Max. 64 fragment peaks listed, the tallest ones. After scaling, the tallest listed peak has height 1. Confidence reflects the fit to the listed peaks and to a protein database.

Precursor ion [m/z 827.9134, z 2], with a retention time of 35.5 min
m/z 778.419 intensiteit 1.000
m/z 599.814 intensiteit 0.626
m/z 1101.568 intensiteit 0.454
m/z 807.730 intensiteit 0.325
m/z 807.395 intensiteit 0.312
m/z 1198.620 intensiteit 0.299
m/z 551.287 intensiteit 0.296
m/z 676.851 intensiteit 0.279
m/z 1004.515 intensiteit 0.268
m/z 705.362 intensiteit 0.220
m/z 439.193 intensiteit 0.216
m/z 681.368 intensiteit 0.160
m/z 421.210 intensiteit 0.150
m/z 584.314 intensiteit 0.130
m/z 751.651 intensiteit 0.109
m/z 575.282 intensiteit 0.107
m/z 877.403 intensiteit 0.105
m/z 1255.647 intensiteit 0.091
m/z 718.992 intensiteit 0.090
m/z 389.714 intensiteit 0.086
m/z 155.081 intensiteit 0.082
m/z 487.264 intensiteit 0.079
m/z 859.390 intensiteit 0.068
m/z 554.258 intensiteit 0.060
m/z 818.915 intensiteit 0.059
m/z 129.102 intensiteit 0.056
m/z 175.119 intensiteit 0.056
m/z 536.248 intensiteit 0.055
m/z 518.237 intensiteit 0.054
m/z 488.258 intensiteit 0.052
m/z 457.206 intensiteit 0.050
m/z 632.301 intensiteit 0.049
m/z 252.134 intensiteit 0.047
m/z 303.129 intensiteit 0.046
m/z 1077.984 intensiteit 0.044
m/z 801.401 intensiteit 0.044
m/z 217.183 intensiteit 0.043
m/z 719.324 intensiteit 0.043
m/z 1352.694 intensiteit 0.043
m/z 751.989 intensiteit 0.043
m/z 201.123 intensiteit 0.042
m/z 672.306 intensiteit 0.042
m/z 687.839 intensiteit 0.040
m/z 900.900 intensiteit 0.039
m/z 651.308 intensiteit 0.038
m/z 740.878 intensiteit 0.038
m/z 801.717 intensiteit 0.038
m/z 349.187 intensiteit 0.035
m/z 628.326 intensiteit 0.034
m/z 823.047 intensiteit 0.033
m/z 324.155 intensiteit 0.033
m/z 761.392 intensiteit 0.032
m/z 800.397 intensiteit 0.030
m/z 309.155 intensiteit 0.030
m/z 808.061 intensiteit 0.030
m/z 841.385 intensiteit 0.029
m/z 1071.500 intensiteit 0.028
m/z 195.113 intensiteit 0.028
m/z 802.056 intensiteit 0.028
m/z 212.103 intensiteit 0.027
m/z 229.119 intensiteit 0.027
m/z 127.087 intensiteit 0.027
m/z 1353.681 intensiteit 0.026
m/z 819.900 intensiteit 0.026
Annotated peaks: y1 175.12 | y4 487.26 | y5 584.31 | y6 681.37 | y7 778.42 | y9 1004.52 | y10 1101.57 | y10^2 551.29 | y11 1198.62 | y11^2 599.81 | y12 1255.65 | y12^2 628.33 | y13 1352.69 | y13^2 676.85 | y14^2 705.36 | y15^2 740.88 | b4 303.13 | b6 457.21 | b7 554.26 | b8 651.31 | b10 877.40 | b12 1071.50 | y7-NH3 761.39 | b6-H2O 439.19 | b7-H2O 536.25 | b10-H2O 859.39 | int GP-CO 127.09 | int GP 155.08 | int PP 195.11 | int GPG 212.10 | int PGP 252.13 | int GPGP 309.16 | int PPE 324.16 | int PGPP 349.19 | int PPPE 421.21 | int PGPPPE 575.28
Suggested sequence: SSAGPGPPPEPPPPSQR
Match confidence: 0.99
Chemical formula: C72H111N21O24 | Theoretical neutral mass: 1653.8111 Da | Matched intensity: 74% | Residues the ladder does not order: P9-E10, P14-Q16

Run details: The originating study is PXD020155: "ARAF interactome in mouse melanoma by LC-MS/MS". The sample originates from Mus musculus. For digestion, trypsin was used. Spectra were acquired by HCD fragmentation; the instrument was Q Exactive HF-X.